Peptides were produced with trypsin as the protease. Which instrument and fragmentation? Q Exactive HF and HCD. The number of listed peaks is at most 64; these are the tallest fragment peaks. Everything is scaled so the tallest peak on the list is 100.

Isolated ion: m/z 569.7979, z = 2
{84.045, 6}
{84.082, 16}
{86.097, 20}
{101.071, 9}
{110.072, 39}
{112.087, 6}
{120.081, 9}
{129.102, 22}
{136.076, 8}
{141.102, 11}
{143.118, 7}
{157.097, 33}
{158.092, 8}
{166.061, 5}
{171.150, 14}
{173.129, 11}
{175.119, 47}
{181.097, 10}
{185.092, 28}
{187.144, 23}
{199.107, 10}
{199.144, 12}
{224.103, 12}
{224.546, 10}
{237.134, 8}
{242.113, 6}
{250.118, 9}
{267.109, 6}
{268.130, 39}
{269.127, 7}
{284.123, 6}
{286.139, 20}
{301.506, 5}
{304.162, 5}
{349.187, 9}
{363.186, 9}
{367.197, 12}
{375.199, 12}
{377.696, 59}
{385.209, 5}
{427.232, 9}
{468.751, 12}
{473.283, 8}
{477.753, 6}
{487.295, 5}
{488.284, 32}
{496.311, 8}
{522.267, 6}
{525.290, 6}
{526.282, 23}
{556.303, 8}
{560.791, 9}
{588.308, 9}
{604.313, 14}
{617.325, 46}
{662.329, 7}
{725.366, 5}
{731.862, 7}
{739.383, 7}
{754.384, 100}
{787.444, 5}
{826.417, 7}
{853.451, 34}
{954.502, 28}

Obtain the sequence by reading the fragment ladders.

In neutral form, the 2+ precursor at m/z 569.7979 has a mass of 1137.581 Da.

y fragments, read from the C-terminus, starting with one water and one proton (19.018):
y1 175.119: +156.101 = R
y2 304.162: +129.043 = E
y3 375.199: +71.037 = A
y4 488.284: +113.085 = L/I
y5 617.325: +129.041 = E
y6 754.384: +137.059 = H
y7 853.451: +99.067 = V
y8 954.502: +101.051 = T
From the last y ion to the intact peptide (MH+): 184.09 = tentatively P + S, order unknown

b ladder, starting at 1.007 for a proton, read from the N-terminus:
b2 185.092: +184.085 = tentatively P + S, order unknown
b3 286.139: +101.047 = T
b4 385.209: +99.070 = V
b5 522.267: +137.058 = H

So far the sequence reads <184.085>TVHELAER, with masses in place of the unread parts. L = Leu or Ile.

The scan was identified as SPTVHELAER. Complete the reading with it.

Gap 184.085 -> SP (184.085)
The peptide's calculated mass is 1137.578 Da.

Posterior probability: 99%
Marked peaks: 84.045 immonium E-H2O, 86.097 immonium L/I, 110.072 immonium H, 112.087 immonium R-NH3, 157.097 a2, 158.092 y1-NH3, 175.119 y1, 181.097 internal PT-H2O, 185.092 b2, 199.107 internal PT, 237.134 internal VH, 267.109 internal HE, 268.130 b3-H2O, 286.139 b3, 304.162 y2, 367.197 b4-H2O, 375.199 y3, 377.696 y6++, 385.209 b4, 427.232 y7++, 468.751 y8-H2O++, 477.753 y8++, 488.284 y4, 522.267 b5, 526.282 y9++, 560.791 prec-H2O++, 617.325 y5, 754.384 y6, 853.451 y7, 954.502 y8